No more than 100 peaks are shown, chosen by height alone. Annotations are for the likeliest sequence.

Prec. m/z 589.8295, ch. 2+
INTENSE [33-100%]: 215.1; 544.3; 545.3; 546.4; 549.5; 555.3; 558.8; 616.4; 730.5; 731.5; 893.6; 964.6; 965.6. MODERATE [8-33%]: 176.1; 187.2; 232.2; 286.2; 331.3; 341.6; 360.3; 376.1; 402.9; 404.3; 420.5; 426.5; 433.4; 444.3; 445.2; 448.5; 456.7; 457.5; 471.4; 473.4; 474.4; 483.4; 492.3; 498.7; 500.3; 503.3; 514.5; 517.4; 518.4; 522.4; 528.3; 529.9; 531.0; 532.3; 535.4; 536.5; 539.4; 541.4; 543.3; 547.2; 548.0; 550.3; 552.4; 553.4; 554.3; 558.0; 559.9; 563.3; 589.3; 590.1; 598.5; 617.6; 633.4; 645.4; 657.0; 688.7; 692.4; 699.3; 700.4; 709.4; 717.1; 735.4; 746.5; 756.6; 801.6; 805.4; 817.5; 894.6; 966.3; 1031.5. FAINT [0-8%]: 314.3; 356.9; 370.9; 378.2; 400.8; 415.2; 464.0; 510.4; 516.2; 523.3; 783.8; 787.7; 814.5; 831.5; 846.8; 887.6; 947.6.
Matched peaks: {"232.2": "y2", "331.3": "y3", "444.3": "y4", "545.3": "y5", "616.4": "y6", "730.5": "y7", "893.6": "y8", "964.6": "y9", "539.4": "y10++", "215.1": "b2", "286.2": "b3", "563.3": "b5", "735.4": "b7", "314.3": "y3-NH3", "528.3": "y5-NH3", "356.9": "y7-H2O++", "831.5": "b8-NH3", "187.2": "a2", "445.2": "y4 13C", "617.6": "y6 13C", "731.5": "y7 13C", "894.6": "y8 13C", "965.6": "y9 13C"}
Likeliest peptide: TLAYNATLVGR
Confidence: near certain
Mods: none
Chemical formula: C52H87N15O16
Precursor mass error: -0.9 ppm
Bond coverage: 9 of 10
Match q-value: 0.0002
Organism: Gallus gallus

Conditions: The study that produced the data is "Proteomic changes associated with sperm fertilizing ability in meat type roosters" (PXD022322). Sample organism: Gallus gallus. Experimental condition: material: spermatozoa. Digestion of the proteins employed trypsin. The mass spectrometer was LTQ Orbitrap Velos. Fragment masses are of low resolution, good to about 0.5 m/z.